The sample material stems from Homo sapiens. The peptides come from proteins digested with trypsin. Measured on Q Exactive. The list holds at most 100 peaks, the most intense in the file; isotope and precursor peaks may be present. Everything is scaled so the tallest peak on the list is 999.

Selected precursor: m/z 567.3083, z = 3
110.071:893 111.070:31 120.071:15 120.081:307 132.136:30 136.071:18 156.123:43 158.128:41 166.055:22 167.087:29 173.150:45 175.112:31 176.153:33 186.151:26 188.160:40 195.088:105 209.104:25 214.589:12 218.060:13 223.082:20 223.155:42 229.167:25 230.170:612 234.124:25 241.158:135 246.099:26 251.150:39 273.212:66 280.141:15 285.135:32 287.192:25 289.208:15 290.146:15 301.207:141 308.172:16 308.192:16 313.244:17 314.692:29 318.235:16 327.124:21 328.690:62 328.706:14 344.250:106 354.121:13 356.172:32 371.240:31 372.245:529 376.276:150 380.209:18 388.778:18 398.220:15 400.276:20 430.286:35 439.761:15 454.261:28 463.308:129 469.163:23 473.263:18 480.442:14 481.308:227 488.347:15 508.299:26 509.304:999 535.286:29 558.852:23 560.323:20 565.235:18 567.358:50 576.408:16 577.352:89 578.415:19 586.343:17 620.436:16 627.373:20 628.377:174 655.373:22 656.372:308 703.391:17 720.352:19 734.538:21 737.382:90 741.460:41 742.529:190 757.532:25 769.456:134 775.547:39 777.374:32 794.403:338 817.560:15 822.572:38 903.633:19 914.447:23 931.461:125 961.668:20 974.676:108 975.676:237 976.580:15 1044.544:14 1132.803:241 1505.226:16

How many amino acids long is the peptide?
Number of residues: 11.

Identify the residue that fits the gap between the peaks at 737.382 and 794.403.
The gap is 57.021, which matches glycine (G), residue mass 57.021.

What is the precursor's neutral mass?
M = (m/z − 1.00728) × 3 = 1698.903 Da.

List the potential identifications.
[+229.1629]-AAHFLHGC[+57.0215]NSK[+229.1629] - confident

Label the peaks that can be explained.
m/z 110.071: Imm-H
m/z 120.081: Imm-F
m/z 195.088: internal HG
m/z 209.104: internal AH
m/z 218.060: internal GC[+57.0215]
m/z 223.155: y2-H2O++
m/z 230.170: intact tag
m/z 251.150: internal LH
m/z 273.212: a1
m/z 285.135: internal HF
m/z 301.207: b1
m/z 308.172: internal LHG
m/z 328.690: b4++
m/z 344.250: a2
m/z 356.172: internal AHF
m/z 372.245: b2
m/z 376.276: y1
m/z 398.220: internal HFL
m/z 463.308: y2
m/z 469.163: internal HGC[+57.0215]N
m/z 473.263: b7-H2O++
m/z 481.308: a3
m/z 509.304: b3
m/z 560.323: y3-NH3
m/z 577.352: y3
m/z 628.377: a4
m/z 656.372: b4
m/z 720.352: y4-NH3
m/z 737.382: y4
m/z 741.460: a5
m/z 769.456: b5
m/z 777.374: y5-NH3
m/z 794.403: y5
m/z 931.461: y6
m/z 1044.544: y7

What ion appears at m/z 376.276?
m/z: 376.276 | Ion: y1 | Description: the last residue (K), charge 1+